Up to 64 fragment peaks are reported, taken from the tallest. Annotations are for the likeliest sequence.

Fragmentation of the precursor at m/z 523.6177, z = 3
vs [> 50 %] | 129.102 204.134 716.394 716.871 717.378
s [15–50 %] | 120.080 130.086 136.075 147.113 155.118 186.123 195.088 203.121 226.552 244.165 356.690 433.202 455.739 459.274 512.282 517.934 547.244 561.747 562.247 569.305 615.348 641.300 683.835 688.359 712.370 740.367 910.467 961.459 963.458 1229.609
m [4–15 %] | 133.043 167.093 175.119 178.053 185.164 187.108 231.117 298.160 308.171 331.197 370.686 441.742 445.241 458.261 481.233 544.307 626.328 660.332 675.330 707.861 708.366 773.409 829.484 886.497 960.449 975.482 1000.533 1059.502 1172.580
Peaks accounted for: y1 at 147.113 | y2 at 244.165 | y3 at 331.197 | y4 at 445.241 | y5 at 544.307 | y6 at 615.348 | y7 at 716.394 | y8 at 829.484 | b6 at 641.300 | b7 at 740.367 | b7²⁺ at 370.686 | y1-H2O at 129.102 | y1-NH3 at 130.086 | a7 at 712.370
Candidates:
* SERPGNVLTAVNSPK (high)
Molecular formula: C66H113N21O23; Matched intensity: 31%; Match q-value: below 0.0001; Protein's organism: Fervidobacterium pennivorans; Observed mass: 1567.831 Da

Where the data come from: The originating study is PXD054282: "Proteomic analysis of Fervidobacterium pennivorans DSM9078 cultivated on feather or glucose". The sample originates from Fervidobacterium pennivorans DSM 9078. Proteins were extracted by bead-beating, briefly run into SDS-PAGE as a single band, alkylated and digested with trypsin. Peptides were analysed on an Orbitrap Exploris 480 in data-dependent mode and quantified by spectral counting. Sample details: strain: DSM 9078; genome: CP003260. The digest was prepared with trypsin. Spectra from Orbitrap Exploris 480.